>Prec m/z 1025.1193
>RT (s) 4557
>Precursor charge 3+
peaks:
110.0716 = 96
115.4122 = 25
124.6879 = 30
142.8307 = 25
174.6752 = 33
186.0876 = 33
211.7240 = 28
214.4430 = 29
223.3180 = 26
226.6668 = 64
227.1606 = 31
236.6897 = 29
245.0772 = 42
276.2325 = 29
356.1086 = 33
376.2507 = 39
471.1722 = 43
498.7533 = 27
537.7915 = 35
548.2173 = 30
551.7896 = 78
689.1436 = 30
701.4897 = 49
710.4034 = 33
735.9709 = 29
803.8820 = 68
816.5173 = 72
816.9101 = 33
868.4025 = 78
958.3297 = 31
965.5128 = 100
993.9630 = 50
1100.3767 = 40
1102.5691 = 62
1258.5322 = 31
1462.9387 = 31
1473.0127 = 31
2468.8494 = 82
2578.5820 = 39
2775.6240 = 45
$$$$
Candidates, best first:
#1 [TMTpro]-ALVLDC[Methylthio]HYPEDEVGQEDEAESDIF: 90%
PTMs: a TMTpro tag on the N-terminus and methylthio (MMTS) blocking on C6
Elemental formula: C126[13C]7H198N28[15N]2O49S2
Theoretical neutral mass: 3072.3541 Da
Precursor error: -5.9 ppm
Explained intensity: 39%
Bonds covered: 7 of 23
Protein: Complement component 1 Q subcomponent-binding protein, mitochondrial (C1QBP, Q07021)
Observed mass: 3072.336 Da
Cleavage: one end was not made by the enzyme
Order taken from the database: L2-L4, Y8-D11, V13-F24
Fragment matches:
- 965.51: b6
- 110.07: Imm-H
- 868.40: b12^2
- 551.79: b7^2
- 816.52: b5
- 803.88: b11^2
- 1102.57: b7
- 701.49: b4
- 471.17: internal-PEDE
- 376.25: b1

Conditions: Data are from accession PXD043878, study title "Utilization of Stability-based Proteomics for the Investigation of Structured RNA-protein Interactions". The sample analysed here came from Homo sapiens. Sample conditions: strain: LNCaP; material: nuclear lysate. Protease for the digest: trypsin. Mass spectrometer: Orbitrap Exploris 480. Fragmentation method: HCD.